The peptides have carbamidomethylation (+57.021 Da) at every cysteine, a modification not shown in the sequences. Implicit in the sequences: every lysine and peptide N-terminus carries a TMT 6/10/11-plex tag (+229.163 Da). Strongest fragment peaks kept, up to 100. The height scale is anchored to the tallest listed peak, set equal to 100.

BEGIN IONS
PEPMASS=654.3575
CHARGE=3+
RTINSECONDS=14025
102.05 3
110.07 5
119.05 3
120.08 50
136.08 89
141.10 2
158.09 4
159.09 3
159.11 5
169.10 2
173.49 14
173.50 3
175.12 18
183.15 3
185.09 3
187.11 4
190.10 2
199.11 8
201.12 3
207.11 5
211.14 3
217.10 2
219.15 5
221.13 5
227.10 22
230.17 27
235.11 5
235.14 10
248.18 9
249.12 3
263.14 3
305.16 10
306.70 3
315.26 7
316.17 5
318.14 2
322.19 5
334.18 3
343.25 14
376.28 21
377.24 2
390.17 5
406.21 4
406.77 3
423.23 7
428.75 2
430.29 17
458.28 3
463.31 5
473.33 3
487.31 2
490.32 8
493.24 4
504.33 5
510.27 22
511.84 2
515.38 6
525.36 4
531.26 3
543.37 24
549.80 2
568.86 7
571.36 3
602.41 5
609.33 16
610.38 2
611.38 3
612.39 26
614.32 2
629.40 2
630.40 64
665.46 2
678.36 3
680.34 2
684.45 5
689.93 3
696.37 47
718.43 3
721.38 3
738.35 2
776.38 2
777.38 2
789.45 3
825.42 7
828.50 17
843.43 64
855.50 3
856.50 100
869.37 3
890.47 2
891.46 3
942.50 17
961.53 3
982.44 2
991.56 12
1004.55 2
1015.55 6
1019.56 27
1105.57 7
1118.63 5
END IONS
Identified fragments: 175.12 = y1 +R, 322.19 = y2 +F, 423.23 = y3 +T, 510.27 = y4 +S, 609.33 = y5 +V, 696.37 = y6 +S, 843.43 = y7 +F, 942.50 = y8 +V, 1105.57 = y9 +Y, 343.25 = b1 +I, 430.29 = b2 +S, 543.37 = b3 +L, 630.40 = b4 +S, 856.50 = b6 +PE, 1019.56 = b7 +Y, 1118.63 = b8 +V, 158.09 = y1-17, 305.16 = y2-17, 406.21 = y3-17, 493.24 = y4-17, 678.36 = y6-18, 825.42 = y7-18, 525.36 = b3-18, 612.39 = b4-18, 315.26 = a1, 515.38 = a3, 602.41 = a4, 828.50 = a6, 991.56 = a7, 159.11 = SV-28 internal, 169.10 = SV-18 internal, 185.09 = SP internal, 187.11 = SV internal, 199.11 = PE-28 internal, 201.12 = SL internal, 207.11 = FS-28 internal, 217.10 = FS-18 internal, 221.13 = TF-28 internal, 227.10 = PE internal, 235.11 = FS internal, 235.14 = YV-28 internal, 249.12 = TF internal, 263.14 = YV internal, 316.17 = VFS-18 internal, 334.18 = VFS internal, 390.17 = PEY internal, 102.05 = imm(E), 120.08 = imm(F), 136.08 = imm(Y), 230.17 = whole tag
Candidate sequences:
  ISLSPEYVFSVSTFR: high, 99%
Modified residues: only the fixed ones
Formula: C89[13C]4H142N19[15N]O26
Precursor error: -0.1 ppm
Explained intensity: 81%
Cleavages seen: 13 of 14
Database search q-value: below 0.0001
Precursor neutral mass: 1960.051 Da

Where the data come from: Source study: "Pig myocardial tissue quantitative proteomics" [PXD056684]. Taxonomy: Sus scrofa domesticus. Sample conditions: strain: Large White; material: myocardial tissue. The proteins had been digested by trypsin. Measured on Orbitrap Fusion (HCD).